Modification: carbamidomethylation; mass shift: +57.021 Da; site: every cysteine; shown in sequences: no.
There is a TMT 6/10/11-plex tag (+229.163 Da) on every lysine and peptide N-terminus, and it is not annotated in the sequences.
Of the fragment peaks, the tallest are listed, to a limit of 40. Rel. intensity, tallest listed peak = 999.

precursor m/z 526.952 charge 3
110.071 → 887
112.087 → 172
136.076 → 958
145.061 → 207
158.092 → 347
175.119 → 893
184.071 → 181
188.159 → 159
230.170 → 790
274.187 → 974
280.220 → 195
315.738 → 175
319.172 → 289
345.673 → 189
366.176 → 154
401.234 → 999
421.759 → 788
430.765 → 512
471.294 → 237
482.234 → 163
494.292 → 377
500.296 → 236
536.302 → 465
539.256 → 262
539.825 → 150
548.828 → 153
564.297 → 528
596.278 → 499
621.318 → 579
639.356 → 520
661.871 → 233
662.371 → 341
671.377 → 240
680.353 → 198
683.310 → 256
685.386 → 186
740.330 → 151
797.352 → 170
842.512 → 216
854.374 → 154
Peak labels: 175.119 -> y1; 274.187 -> y2; 639.356 -> y5; 158.092 -> y1-NH3; 842.512 -> b4-H3PO4; 421.759 -> b4-H3PO4²⁺; 471.294 -> b5-H3PO4²⁺; 539.825 -> b6-H3PO4²⁺; 494.292 -> precursor-H3PO4³⁺; 366.176 -> VHE internal; 110.071 -> H immonium; 112.087 -> R-NH3 immonium; 230.170 -> intact tag
Likeliest peptide: KAS(+79.97)DVHEVR [99%]
Modified residues: phosphorylation on S3
Formula: C59[13C]8H114N17[15N]2O22P
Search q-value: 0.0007
From protein: Pyruvate kinase PKM (PKM, P14618)
Location: 247-255
Protein's organism: Homo sapiens
Order not fixed by the main ion series: K1-D4, V5-E7

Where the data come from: The sample comes from Homo sapiens. Recorded for this sample: strain: KKU-213; material: biliary tract cancer cells; extract: IMAC phosphopeptide enrichment. Protein cleavage by trypsin. The spectra were recorded on Q Exactive.